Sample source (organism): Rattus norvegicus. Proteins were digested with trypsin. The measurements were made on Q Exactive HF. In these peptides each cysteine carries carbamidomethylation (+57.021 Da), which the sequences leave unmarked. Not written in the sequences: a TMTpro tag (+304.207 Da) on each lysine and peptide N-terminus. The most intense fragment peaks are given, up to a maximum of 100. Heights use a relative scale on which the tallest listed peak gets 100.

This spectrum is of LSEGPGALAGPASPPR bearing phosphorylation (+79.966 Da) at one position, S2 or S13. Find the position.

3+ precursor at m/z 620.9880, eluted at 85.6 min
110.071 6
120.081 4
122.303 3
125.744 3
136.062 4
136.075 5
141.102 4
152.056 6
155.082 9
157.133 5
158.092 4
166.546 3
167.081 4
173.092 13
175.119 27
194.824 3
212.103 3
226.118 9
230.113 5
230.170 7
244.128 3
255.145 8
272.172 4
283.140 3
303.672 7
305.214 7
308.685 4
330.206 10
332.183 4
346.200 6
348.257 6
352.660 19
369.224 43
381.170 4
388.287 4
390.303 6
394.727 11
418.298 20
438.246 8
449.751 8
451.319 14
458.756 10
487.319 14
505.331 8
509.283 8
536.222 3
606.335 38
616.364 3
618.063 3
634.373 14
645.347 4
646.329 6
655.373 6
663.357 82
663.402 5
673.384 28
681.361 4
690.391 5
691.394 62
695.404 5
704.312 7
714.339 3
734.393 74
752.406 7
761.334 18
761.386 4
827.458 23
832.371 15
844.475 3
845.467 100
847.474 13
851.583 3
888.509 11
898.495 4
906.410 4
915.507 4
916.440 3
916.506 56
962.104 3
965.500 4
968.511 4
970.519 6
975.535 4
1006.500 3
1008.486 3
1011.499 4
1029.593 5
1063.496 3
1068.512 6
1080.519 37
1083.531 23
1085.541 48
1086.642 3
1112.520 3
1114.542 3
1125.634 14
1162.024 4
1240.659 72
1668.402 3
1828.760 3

Agreement with b4 at 691.394, b6 at 845.467 and b7 at 916.506 is found for S13 but not for S2. site: S13 | peptide: LSEGPGALAGPAS(ph)PPR.

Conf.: 0.99
Marked peaks: 155.082 int(GP); 158.092 y1-NH3; 175.119 y1; 212.103 int(GPG); 226.118 int(PGA); 255.145 y2-NH3; 272.172 y2; 283.140 int(GPGA); 303.672 y6-H3PO4²⁺; 305.214 intact tag; 332.183 y7-H3PO4²⁺; 352.660 y6²⁺; 369.224 y3; 381.170 y7²⁺; 390.303 a1; 418.298 b1; 438.246 y4-H3PO4; 487.319 b2-H2O; 505.331 b2; 509.283 y5-H3PO4; 536.222 y4; 606.335 y6-H3PO4; 616.364 b3-H2O; 634.373 b3; 663.357 y7-H3PO4; 663.402 a4; 673.384 b4-H2O; 691.394 b4; 704.312 y6; 734.393 y8-H3PO4; 761.334 y7; 827.458 b6-H2O; 832.371 y8; 845.467 b6; 847.474 y9-H3PO4; 888.509 a7; 898.495 b7-H2O; 916.506 b7; 975.535 y11-H3PO4; 1029.593 b8